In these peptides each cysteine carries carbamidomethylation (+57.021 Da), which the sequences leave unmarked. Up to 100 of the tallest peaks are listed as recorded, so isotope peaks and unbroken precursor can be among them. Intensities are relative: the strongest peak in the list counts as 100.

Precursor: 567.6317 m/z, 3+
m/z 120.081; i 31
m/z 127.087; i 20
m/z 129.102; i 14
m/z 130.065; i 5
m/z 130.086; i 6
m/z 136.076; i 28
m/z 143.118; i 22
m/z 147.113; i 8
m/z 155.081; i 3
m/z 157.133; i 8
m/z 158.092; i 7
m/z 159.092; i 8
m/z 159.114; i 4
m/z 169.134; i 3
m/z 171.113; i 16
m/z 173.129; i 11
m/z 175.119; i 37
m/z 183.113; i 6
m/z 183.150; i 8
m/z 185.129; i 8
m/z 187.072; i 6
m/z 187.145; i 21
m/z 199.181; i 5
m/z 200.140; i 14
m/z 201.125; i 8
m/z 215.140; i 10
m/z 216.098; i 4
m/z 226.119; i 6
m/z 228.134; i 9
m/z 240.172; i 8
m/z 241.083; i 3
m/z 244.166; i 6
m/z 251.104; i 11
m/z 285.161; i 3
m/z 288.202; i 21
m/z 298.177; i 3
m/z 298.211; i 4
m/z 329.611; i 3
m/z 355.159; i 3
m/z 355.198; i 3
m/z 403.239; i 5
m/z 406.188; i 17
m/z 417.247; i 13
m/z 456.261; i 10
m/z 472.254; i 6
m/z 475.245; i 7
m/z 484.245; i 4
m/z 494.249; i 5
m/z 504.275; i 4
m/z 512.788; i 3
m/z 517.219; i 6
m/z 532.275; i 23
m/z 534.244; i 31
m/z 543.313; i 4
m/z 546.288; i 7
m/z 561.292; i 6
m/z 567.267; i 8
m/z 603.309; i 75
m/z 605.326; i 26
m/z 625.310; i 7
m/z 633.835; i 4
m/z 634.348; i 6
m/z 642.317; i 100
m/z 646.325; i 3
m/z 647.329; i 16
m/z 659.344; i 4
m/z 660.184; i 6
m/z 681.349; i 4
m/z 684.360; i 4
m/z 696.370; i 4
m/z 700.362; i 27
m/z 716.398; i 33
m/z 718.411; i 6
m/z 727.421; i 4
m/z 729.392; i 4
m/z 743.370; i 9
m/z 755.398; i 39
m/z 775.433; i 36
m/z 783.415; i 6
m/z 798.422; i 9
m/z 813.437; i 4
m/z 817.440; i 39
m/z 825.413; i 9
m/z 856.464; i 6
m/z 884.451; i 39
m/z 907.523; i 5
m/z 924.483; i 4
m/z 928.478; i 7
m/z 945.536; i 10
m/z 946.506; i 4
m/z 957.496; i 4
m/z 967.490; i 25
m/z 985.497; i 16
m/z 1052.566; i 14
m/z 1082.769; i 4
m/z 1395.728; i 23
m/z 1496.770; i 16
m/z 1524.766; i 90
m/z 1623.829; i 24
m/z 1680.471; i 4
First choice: RLGEADLETLADELR 99%
Mods: none; Monoisotopic mass: 1699.8741 Da; Error: -0.5 ppm; Intensity explained: 38%; Backbone bonds with an ion: 10 of 14; Protein: 1-deoxy-D-xylulose-5-phosphate synthase (dxs, Q9KGU7); Species: Pseudomonas aeruginosa; Neutral mass: 1699.873 Da; Order taken from the database: R1-E4, A5-D6
Fragment matches:
b2-NH3++: 127.087
y1-NH3: 158.092
y1: 175.119
y2: 288.202
y3: 417.247
b4: 456.261
b9-H2O++: 484.245
y4: 532.275
y5: 603.309
b6: 642.317
y6: 716.398
b7: 755.398
y7: 817.440
b8: 884.451
y8-H2O: 928.478
a9: 957.496
b9-H2O: 967.490
b9: 985.497

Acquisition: Species: Pseudomonas aeruginosa BWHPSA046. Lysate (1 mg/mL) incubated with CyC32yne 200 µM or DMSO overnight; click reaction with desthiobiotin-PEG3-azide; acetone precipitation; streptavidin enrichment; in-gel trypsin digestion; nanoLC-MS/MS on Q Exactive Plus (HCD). The sample: strain: PAO1; material: total cell lysate; extract: streptavidin enrichment of desthiobiotin-clicked proteins. The protease here was trypsin. The experiment used Q Exactive Plus as its mass spectrometer. Fragment peaks have been charge-reduced to 1+ wherever their charge could be determined.